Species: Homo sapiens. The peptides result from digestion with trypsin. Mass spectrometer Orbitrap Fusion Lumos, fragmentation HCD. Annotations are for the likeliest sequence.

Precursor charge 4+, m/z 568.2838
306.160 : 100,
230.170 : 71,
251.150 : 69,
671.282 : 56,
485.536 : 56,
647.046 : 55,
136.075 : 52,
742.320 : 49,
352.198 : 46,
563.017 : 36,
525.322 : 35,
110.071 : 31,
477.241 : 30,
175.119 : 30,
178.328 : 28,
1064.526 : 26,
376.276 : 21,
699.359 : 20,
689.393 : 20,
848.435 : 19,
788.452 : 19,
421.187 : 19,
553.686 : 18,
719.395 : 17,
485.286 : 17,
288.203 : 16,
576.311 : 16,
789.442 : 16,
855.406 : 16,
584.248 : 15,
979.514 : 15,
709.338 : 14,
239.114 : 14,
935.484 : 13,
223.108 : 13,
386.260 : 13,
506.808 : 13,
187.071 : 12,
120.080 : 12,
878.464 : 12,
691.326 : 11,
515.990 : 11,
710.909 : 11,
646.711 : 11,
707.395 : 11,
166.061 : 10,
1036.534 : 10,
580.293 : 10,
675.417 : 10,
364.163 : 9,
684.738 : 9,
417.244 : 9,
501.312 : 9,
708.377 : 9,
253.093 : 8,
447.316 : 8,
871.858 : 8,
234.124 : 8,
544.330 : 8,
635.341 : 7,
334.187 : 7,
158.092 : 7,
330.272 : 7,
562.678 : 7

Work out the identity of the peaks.
110.071 [H immonium], 136.075 [Y immonium], 158.092 [y1-NH3], 175.119 [y1], 187.071 [int. GE], 230.170 [cleaved tag], 239.114 [int. HT], 251.150 [b2], 306.160 [y2], 334.187 [b3-H2O], 352.198 [b3], 421.187 [y3], 544.330 [int. K[TMT6plex]GE], 580.293 [b5], 584.248 [y4], 671.282 [y5], 691.326 [b6-H2O], 699.359 [b10-H2O²⁺], 707.395 [int. EYK[TMT6plex]G], 709.338 [b6], 742.320 [y6], 855.406 [y7], 878.464 [int. PMEYK[TMT6plex]], 935.484 [int. PMEYK[TMT6plex]G]

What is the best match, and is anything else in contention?
IHTPMEYK[TMT6plex]GELASYDMR
Confidence: 0.99
Next best: none close

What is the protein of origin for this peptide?
Isocitrate dehydrogenase [NAD] subunit beta, mitochondrial (IDH3B, O43837), residues 115 to 131.

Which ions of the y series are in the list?
y1, y2, y3, y4, y5, y6 and y7.